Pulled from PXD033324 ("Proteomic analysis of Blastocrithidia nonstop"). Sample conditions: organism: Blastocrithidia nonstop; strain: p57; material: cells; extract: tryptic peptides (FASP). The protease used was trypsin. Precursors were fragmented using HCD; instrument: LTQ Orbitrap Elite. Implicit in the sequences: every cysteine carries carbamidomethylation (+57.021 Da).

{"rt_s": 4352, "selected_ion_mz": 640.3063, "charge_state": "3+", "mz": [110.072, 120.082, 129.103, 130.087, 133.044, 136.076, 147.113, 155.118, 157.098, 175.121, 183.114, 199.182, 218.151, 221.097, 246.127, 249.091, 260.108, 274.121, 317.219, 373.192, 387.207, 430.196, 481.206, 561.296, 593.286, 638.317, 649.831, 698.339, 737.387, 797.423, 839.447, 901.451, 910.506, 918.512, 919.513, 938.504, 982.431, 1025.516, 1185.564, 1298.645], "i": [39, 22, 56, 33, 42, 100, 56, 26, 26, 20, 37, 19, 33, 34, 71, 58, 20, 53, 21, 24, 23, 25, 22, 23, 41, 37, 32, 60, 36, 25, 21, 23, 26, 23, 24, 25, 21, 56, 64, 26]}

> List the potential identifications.
M[Oxidation]TVCLLCDLVHEDVAK - 99%

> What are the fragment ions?
147.113 [y1], 218.151 [y2], 317.219 [y3], 561.296 [y5], 698.339 [y6], 797.423 [y7], 910.506 [y8], 1025.516 [y9], 1185.564 [y10], 593.286 [y10²⁺], 1298.645 [y11], 649.831 [y11²⁺], 249.091 [b2], 129.103 [y1-H2O], 130.087 [y1-NH3], 221.097 [a2], 260.108 [int VC], 373.192 [int VCL], 387.207 [int CLL], 481.206 [int VHED], 110.072 [Imm-H], 133.044 [Imm-C(cam)]

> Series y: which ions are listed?
y1, y2, y3, y5, y6, y7, y8, y9, y10 and y11.